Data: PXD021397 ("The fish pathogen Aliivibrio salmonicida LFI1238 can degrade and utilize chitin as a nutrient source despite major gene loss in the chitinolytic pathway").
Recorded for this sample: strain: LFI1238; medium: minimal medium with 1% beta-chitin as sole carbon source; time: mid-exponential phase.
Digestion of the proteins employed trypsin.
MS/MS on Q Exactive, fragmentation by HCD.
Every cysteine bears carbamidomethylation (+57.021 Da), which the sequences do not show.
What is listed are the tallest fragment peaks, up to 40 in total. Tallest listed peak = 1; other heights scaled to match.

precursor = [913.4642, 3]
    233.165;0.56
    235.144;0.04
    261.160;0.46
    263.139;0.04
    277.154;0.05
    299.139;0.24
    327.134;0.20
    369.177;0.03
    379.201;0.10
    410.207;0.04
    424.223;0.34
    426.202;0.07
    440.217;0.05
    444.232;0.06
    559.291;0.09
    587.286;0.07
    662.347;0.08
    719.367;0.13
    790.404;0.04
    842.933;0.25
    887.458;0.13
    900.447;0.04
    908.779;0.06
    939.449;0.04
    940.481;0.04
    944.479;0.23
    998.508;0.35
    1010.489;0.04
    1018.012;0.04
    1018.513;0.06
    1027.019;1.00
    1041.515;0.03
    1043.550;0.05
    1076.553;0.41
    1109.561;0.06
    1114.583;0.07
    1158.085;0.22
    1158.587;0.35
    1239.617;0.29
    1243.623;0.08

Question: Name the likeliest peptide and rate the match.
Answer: FIYYVGPVDAVRDEAVGPAGPTTSTR - confident

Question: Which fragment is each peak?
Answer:
ion	m/z
a2	233.165
int. YV-CO	235.144
b2	261.160
int. YV	263.139
int. IY	277.154
int. YY-CO	299.139
int. YY	327.134
int. GPVD	369.177
b3	424.223
int. YYV	426.202
int. IYY	440.217
y9²⁺	444.232
a4	559.291
b4	587.286
y6	662.347
y7	719.367
y8	790.404
y17²⁺	842.933
y9	887.458
y18²⁺	900.447
y10	944.479
y20²⁺	998.508
y21-H2O²⁺	1018.012
y21-NH3²⁺	1018.513
y21²⁺	1027.019
y11	1043.550
y22²⁺	1076.553
y12	1114.583
y23²⁺	1158.085
y23²⁺ isotope	1158.587
y24²⁺	1239.617
y13	1243.623

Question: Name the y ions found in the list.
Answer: y6, y7, y8, y9, y10, y11, y12, y13, y17, y18, y20, y21, y22, y23 and y24.

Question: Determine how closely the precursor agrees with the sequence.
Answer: By calculation the m/z is 913.4643, which means an error of -0.1 ppm.

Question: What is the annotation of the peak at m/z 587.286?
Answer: The peak at m/z 587.286 comes from b4, that is, the first 4 residues (FIYY), charge 1+.

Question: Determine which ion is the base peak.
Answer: The signal at m/z 1027.019 corresponds to y21²⁺, namely the last 21 residues (GPVDAVRDEAVGPAGPTTSTR), charge 2+.